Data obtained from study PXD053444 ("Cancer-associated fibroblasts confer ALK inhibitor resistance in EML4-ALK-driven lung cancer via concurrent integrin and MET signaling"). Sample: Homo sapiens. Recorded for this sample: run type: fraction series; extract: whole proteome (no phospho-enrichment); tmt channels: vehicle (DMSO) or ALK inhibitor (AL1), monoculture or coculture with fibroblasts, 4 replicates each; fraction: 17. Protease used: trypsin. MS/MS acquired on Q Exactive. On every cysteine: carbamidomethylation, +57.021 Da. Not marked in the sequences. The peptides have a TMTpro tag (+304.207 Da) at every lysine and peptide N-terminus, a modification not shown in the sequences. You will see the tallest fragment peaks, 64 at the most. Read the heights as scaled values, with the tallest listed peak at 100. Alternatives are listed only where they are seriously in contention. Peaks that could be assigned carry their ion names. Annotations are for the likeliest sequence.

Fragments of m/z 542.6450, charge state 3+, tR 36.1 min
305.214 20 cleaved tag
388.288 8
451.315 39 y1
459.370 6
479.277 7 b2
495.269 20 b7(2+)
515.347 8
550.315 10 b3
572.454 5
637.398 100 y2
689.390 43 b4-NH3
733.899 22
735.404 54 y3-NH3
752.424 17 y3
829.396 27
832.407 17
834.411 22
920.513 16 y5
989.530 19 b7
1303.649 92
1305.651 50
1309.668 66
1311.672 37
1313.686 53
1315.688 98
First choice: SSARPADWK
Match confidence: 99%
Mods: only the fixed ones
Theoretical neutral mass: 1624.9182 Da
Error: -3.1 ppm
Intensity explained: 40%
Cleavages seen: 6 of 8
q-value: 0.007
From protein: Protein odr-4 homolog (ODR4, Q5SWX8)
Precursor neutral mass: 1624.913 Da
Residues whose order the peaks leave open: S1-S2, P5-A6